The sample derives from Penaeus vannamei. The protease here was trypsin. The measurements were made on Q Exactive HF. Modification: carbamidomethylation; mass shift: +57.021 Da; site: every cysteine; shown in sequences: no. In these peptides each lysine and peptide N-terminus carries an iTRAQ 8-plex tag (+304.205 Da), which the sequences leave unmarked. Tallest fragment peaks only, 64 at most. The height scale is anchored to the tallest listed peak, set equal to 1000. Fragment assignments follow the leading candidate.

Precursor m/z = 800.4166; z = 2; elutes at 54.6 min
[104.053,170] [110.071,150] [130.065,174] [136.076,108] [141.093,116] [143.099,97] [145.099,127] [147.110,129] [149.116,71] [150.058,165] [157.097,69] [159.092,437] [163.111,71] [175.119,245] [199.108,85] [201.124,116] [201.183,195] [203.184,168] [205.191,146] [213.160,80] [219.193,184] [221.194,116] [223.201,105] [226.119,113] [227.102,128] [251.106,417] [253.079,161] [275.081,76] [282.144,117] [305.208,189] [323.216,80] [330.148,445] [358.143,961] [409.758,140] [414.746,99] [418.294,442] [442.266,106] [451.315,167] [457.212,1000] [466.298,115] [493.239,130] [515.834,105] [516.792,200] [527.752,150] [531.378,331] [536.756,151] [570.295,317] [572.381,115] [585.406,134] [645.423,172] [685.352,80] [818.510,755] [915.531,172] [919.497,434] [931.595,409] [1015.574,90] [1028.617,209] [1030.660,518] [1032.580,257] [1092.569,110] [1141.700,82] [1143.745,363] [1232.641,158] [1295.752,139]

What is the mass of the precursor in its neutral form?
1598.819 Da, the result of (m/z minus 1.00728) times 2.

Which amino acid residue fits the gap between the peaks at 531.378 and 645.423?
The peaks are 114.045 apart, matching asparagine (N) with residue mass 114.043.

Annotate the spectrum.
m/z 104.053: immonium M
m/z 150.058: y1
m/z 251.106: y2
m/z 418.294: b1
m/z 531.378: b2
m/z 645.423: b3
m/z 919.497: b5
m/z 1032.580: b6
m/z 1232.641: b8-H2O

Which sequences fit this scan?
LINCNIMSVTM
Match probability: 99%

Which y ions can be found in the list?
y1 and y2.

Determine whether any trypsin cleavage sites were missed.
No, none.

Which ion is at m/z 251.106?
Peak m/z 251.106 -> y2: the last 2 residues (TM), charge 1+.